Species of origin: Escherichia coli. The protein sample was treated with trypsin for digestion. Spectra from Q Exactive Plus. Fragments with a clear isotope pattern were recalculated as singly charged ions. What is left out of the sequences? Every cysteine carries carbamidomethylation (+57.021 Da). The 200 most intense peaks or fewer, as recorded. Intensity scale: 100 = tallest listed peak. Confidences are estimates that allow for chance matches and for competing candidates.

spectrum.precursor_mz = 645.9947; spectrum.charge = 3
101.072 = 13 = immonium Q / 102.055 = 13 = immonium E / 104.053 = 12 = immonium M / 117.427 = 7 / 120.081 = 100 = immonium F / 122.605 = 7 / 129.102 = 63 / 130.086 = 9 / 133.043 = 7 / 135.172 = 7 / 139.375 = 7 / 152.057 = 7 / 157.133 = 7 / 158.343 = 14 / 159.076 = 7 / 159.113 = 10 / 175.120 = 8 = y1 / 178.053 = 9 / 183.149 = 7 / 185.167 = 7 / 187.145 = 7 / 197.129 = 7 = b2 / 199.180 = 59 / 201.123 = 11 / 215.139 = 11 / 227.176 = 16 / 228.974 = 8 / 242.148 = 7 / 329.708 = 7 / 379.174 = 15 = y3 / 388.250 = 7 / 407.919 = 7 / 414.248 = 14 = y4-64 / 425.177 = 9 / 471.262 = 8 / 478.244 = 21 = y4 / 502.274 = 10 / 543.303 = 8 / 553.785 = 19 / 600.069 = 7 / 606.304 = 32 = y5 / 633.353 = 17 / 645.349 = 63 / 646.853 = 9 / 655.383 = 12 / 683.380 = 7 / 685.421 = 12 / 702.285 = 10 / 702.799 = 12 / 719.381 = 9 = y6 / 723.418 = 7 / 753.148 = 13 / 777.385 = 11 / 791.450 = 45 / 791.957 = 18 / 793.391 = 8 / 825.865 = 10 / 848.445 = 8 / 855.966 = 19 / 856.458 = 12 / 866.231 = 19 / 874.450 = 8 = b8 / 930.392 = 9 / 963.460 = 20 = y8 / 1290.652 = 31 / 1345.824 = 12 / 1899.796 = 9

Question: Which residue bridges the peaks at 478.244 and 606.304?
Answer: Gap: 128.060 | Match: glutamine (Q) | Residue mass: 128.059

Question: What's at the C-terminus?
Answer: R, arginine.

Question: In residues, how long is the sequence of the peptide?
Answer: Length: 17 residues.

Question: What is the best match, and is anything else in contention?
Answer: {"VPKDVFMGVDELQVGM(ox)R": "99%"}